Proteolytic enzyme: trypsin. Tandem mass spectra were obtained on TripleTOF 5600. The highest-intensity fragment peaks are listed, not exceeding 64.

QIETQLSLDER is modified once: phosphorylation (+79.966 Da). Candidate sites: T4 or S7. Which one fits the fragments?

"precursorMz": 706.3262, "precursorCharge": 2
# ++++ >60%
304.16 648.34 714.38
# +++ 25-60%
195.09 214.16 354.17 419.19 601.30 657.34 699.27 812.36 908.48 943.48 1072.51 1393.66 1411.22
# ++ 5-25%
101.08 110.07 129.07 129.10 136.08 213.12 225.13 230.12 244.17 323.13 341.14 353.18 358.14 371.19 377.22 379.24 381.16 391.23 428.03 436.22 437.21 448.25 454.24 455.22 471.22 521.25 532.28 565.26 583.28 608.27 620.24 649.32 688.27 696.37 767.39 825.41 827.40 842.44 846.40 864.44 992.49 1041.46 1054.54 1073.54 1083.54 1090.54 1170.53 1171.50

The ion evidence from y5 at 699.27 and y6 at 812.36 matches a modified S7 and not a modification on T4. The residue carrying it is S7: QIETQLS(ph)LDER.

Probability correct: 99%
Peak annotations:
mz,ion
214.16,a2
225.13,b2-NH3
230.12,internal TQ
304.16,y2
353.18,b3-H2O
354.17,b3-NH3
371.19,b3
419.19,y3
454.24,b4-H2O
455.22,b4-NH3
532.28,y4
583.28,b5-NH3
601.30,y5-H3PO4
657.34,parent-H3PO4++
696.37,b6-NH3
699.27,y5
714.38,y6-H3PO4
812.36,y6
842.44,y7-H3PO4
943.48,y8-H3PO4
1041.46,y8
1072.51,y9-H3PO4